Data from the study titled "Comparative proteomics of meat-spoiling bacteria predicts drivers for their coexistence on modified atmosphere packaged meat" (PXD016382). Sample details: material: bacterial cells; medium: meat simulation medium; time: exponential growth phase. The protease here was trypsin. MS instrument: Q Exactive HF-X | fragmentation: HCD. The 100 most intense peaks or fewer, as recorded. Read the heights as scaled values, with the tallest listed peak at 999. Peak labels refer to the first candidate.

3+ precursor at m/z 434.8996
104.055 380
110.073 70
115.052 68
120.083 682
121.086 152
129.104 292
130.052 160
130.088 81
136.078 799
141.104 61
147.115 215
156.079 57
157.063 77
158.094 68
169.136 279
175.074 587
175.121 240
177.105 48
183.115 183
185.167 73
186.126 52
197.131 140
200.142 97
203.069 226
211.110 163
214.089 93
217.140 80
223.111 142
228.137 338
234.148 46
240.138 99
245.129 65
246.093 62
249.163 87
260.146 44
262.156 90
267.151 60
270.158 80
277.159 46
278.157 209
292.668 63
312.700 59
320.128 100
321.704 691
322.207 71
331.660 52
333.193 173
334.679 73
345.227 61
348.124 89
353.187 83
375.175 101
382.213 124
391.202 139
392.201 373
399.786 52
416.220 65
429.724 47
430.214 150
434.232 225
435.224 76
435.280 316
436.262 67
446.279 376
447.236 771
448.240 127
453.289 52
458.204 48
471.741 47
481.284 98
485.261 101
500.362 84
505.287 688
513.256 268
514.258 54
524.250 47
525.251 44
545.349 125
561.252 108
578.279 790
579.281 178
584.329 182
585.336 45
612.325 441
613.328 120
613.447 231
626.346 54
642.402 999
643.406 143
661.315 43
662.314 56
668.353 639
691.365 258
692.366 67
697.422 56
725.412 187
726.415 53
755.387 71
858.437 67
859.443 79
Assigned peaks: {"175.121": "y1", "262.156": "y2", "333.193": "y3", "447.236": "y4", "578.279": "y5", "691.365": "y6", "260.146": "b2", "513.256": "b5", "612.325": "b6", "725.412": "b7", "158.094": "y1-NH3", "245.129": "y2-NH3", "430.214": "y4-NH3", "561.252": "y5-NH3", "485.261": "a5", "584.329": "a6", "353.187": "int(D(-18.01)GVV)", "382.213": "int(KD(-18.01)GV)", "104.055": "immonium M", "448.240": "y4 13C", "514.258": "b5 13C", "579.281": "y5 13C", "585.336": "a6 13C", "613.328": "b6 13C", "692.366": "y6 13C", "726.415": "b7 13C"}
Possible sequences:
#1 MKD(-18.01)GVVIMNASR: moderate, 65%
Measured neutral mass: 1301.677 Da